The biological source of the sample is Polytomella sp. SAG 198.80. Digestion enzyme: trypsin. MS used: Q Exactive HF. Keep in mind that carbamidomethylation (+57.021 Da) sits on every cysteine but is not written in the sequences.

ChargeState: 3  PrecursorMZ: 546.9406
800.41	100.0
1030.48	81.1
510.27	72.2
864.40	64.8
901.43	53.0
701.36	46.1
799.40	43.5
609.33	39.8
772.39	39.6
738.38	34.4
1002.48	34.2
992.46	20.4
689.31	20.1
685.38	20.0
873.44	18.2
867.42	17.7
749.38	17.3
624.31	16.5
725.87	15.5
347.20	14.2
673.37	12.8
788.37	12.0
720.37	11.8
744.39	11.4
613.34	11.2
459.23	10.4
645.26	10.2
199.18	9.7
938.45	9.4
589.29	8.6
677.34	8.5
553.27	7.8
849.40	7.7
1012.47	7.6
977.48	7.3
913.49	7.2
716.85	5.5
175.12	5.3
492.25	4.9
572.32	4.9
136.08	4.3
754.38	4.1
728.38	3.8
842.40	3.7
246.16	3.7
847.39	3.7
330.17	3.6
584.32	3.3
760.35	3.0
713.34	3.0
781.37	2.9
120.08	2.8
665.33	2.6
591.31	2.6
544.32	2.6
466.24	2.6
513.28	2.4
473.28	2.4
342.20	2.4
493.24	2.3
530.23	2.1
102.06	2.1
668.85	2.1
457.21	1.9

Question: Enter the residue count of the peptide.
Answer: Its length is 14 residues.

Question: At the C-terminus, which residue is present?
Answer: Residue: arginine (R).

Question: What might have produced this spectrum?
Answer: STNRLEAEEVYTAR (prob. 99%)

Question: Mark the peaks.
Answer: 175.12: y1, 246.16: y2, 347.20: y3, 510.27: y4, 609.33: y5, 738.38: y6, 867.42: y7, 938.45: y8, 668.85: y11^2, 725.87: y12^2, 459.23: b4, 572.32: b5, 701.36: b6, 772.39: b7, 901.43: b8, 1030.48: b9, 492.25: y4-H2O, 493.24: y4-NH3, 720.37: y6-H2O, 754.38: b7-H2O, 1012.47: b9-H2O, 544.32: a5, 873.44: a8, 1002.48: a9, 513.28: internal NRLE, 102.06: immonium E, 136.08: immonium Y

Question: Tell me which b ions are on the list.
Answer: b4, b5, b6, b7, b8 and b9.